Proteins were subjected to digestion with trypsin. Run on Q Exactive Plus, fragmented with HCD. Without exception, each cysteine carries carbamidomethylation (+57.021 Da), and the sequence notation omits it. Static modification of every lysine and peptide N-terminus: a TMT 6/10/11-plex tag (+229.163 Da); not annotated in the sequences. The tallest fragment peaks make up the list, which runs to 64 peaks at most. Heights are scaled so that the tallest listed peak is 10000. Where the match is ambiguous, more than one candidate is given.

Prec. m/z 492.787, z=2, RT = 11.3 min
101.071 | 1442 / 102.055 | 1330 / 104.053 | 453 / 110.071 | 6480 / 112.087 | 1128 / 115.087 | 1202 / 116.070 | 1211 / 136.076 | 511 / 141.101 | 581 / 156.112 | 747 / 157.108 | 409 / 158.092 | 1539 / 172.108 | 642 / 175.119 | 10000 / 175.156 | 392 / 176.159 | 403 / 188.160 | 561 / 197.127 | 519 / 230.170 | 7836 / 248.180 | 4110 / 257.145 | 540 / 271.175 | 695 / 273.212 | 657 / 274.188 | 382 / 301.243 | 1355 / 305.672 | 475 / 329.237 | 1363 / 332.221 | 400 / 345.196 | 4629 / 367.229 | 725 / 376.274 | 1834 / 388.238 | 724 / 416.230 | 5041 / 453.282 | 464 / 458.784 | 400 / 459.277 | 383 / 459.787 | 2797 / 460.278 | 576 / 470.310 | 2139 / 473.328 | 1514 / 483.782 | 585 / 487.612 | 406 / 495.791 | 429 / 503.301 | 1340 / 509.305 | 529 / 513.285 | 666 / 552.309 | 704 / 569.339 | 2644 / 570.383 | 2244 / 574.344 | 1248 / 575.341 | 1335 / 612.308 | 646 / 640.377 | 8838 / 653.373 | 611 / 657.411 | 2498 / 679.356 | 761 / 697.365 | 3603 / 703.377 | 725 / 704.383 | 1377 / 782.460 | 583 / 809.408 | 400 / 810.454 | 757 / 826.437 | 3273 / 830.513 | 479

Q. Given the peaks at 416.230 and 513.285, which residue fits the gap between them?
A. The interval measures 97.055 and matches proline (P), residue mass 97.053.

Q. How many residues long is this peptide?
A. It has 7 residues.

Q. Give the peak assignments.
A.
- 175.119: y1
- 569.339: y5
- 640.377: y6
- 345.196: b1
- 416.230: b2
- 513.285: b3
- 697.365: b5
- 810.454: b6
- 157.108: y1-H2O
- 158.092: y1-NH3
- 271.175: y2-NH3
- 552.309: y5-NH3
- 679.356: b5-H2O
- 388.238: a2
- 782.460: a6
- 483.782: parent-H2O++
- 112.087: R-NH3 immonium
- 230.170: tag ion

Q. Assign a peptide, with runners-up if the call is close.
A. DAPPSLR (98%)

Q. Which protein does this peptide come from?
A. phosphoserine transaminase (serC, A0A3T1CH09), residues 350 to 356 (not unique: other genes encoding it, 1).

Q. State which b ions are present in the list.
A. b1, b2, b3, b5 and b6.

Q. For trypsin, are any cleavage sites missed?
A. Missed sites: 0.